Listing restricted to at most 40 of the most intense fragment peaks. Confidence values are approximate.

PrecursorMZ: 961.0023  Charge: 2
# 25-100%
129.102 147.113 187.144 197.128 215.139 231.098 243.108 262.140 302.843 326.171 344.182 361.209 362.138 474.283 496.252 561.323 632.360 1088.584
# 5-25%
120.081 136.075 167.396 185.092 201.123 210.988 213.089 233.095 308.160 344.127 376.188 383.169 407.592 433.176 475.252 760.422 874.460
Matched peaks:
m/z 129.102: y1-H2O
m/z 147.113: y1
m/z 187.144: a2
m/z 197.128: b2-H2O
m/z 201.123: internal-SL
m/z 213.089: internal-TE-H2O
m/z 215.139: b2
m/z 231.098: internal-TE
m/z 243.108: internal-NQ
m/z 262.140: y2
m/z 326.171: b3-H2O
m/z 344.127: internal-TEM-H2O
m/z 344.182: b3
m/z 361.209: y3
m/z 362.138: internal-TEM
m/z 433.176: internal-TEMA
m/z 561.323: y5
m/z 632.360: y6
m/z 760.422: y7
m/z 874.460: y8
m/z 1088.584: y10
Ranked matches:
* ITEMASSLTLNQASIVDK [99%]
Modifications: none
Precursor error: +1.4 ppm
Explained intensity: 75%
Cleavages seen: 10 of 17
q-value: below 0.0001
Measured neutral mass: 1919.990 Da

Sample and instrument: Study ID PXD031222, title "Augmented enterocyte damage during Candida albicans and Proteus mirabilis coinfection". Species in the dataset: Candida albicans and Proteus mirabilis HI4320. Experimental condition: strain: HI4320; medium: KBM cell culture medium; treatment: none (unconditioned medium); time: 5 h. Digestion enzyme: trypsin. Spectra were acquired on Q Exactive HF.